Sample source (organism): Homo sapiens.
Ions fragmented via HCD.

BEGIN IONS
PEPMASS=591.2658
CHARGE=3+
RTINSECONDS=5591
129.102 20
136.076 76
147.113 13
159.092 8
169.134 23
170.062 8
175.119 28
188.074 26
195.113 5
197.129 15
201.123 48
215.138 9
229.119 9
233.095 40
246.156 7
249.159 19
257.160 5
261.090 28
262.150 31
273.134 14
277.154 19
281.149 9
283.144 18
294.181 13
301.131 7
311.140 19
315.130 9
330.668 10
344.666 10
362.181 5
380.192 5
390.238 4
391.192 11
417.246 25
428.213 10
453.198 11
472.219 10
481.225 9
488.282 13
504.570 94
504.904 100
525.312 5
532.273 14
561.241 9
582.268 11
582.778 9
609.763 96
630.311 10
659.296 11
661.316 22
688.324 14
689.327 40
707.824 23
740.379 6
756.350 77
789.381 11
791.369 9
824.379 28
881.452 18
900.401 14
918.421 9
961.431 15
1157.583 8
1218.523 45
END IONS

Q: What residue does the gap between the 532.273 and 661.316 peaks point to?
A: The residue matching the gap of 129.043 is glutamate (E), residue mass 129.043.

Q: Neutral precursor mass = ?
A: M = (m/z − 1.00728) × 3 = 1770.776 Da.

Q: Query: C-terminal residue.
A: Arginine (R)

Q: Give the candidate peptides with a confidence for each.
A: {"MEPPVPC[Carbamidomethyl]HYEDLER": 0.99}

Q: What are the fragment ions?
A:
  175.119 y1
  417.246 y3
  532.273 y4
  661.316 y5
  824.379 y6
  961.431 y7
  481.225 y7 2+
  561.241 y8 2+
  1218.523 y9
  609.763 y9 2+
  659.296 y10 2+
  707.824 y11 2+
  756.350 y12 2+
  504.570 y12 3+
  261.090 b2
  472.219 y7-H2O 2+
  233.095 a2
  169.134 int(PV-CO)
  195.113 int(PP)
  197.129 int(PV)
  201.123 int(DL-CO)
  229.119 int(DL)
  273.134 int(HY-CO)
  294.181 int(PPV)
  301.131 int(HY)
  688.324 int(PPVPC[Carbamidomethyl]H)
  136.076 Y immonium
  504.904 y12 3+ 13C